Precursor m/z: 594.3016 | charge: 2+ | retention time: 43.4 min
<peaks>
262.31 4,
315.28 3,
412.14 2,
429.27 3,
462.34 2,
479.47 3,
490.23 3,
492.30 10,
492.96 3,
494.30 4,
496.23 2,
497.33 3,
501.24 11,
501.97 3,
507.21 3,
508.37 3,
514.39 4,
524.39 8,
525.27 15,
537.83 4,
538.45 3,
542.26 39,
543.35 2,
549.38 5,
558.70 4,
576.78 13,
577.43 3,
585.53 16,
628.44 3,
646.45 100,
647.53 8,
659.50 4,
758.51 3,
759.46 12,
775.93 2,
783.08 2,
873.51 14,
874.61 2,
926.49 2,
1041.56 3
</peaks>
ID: ADQNLPSSLDK
Reliability: confident, 99%
Mods: none
Mass error: +4.8 ppm
Share of listed intensity explained: 81%
Backbone bonds with an ion: 8 of 10
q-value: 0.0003
Ion assignments:
- y2+, 262.31
- y4+, 462.34
- y5+, 549.38
- y6+, 646.45
- y7+, 759.46
- y8+, 873.51
- y9++, 501.24
- b3+, 315.28
- b4+, 429.27
- b5+, 542.26
- b9+, 926.49
- b10+, 1041.56
- y6-H2O+, 628.44
- y9-H2O++, 492.30
- b4-NH3+, 412.14
- b5-H2O+, 524.39
- b5-NH3+, 525.27
- a5+, 514.39
- parent-H2O++, 585.53
- b5+ isotope, 543.35
- y6+ isotope, 647.53
- y8+ isotope, 874.61

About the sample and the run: Recorded for this sample: material: root nodule bacteroids. The proteins were cleaved with trypsin. Instrument = LTQ Orbitrap; fragmentation = CID. MS2 resolution: low (0.5 m/z tolerance).